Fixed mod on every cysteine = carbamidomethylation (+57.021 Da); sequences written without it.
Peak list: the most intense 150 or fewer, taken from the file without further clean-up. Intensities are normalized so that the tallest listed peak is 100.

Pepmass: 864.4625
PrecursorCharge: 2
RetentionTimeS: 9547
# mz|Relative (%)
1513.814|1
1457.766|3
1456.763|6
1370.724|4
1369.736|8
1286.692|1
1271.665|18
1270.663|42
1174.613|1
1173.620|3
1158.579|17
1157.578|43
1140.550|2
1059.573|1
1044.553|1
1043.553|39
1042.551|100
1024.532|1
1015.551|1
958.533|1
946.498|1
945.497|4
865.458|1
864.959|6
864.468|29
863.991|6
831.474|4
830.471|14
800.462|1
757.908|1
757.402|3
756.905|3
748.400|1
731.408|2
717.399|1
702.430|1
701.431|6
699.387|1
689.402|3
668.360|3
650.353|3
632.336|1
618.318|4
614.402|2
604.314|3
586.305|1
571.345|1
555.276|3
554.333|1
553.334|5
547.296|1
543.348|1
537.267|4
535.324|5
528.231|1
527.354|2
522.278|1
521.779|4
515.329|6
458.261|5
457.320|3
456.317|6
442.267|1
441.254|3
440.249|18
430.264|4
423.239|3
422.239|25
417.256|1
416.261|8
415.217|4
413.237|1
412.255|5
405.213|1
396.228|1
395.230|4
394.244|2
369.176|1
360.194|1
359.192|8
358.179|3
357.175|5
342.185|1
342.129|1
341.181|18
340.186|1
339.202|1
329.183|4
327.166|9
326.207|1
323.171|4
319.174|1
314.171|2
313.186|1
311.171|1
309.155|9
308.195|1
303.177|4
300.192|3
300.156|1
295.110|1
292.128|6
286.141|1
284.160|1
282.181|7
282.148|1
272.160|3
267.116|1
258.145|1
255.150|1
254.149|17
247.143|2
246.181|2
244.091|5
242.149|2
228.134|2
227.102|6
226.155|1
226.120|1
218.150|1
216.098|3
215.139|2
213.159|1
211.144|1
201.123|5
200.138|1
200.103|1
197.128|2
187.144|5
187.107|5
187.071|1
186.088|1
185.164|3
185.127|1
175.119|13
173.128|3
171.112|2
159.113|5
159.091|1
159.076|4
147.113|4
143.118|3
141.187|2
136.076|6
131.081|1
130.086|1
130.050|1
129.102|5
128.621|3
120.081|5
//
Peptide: GTLSVLDPEESVVVQR
Match probability: 0.99
Runners-up: none
Modified residues: none; Elemental formula: C74H126N20O27; Mass error: +0.2 ppm; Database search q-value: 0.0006
Assigned peaks: y1 175.119, y2 303.177, y8 945.497, y9 1042.551, y9²⁺ 521.779, y10 1157.578, y11 1270.663, y12 1369.736, y13 1456.763, b2 159.076, b3 272.160, b4 359.192, b5 458.261, b6 571.345, y9-H2O 1024.532, y10-NH3 1140.550, b3-H2O 254.149, b4-H2O 341.181, b5-H2O 440.249, b6-H2O 553.334, b7-H2O 668.360, a2 131.081, a5 430.264, a6 543.348, int. SV-CO 159.113, int. LS-CO 173.128, int. VL-CO 185.164, int. SV 187.107, int. TL-CO 187.144, int. TL-H2O 197.128, int. VQ-CO 200.138, int. LS 201.123, int. VL 213.159, int. TL 215.139, int. PE 227.102, int. VQ 228.134, int. LSV-H2O 282.181, int. LSV 300.192, int. DPE 342.129, int. SVLD 415.217, b3-H2O M+1 255.150, b4-H2O M+1 342.185, b4 M+1 360.194, b5-H2O M+1 441.254, y9²⁺ M+1 522.278, b6-H2O M+1 554.333, y8 M+1 946.498, y9 M+1 1043.553, y9 M+2 1044.553, y10 M+1 1158.579, y11 M+1 1271.665, y13 M+1 1457.766

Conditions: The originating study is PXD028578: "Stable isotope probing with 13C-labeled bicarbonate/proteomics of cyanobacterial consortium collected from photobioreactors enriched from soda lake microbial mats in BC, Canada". Experimental condition: organism: cyanobacterial consortium (Candidatus Phormidium alkaliphilum with heterotrophic bacteria); material: cell pellet; treatment: 13C-bicarbonate (2% 13C); setting: stirred photobioreactor, 16:8 h light:dark. Cleavage enzyme: trypsin. Instrument and fragmentation method: Q Exactive, HCD.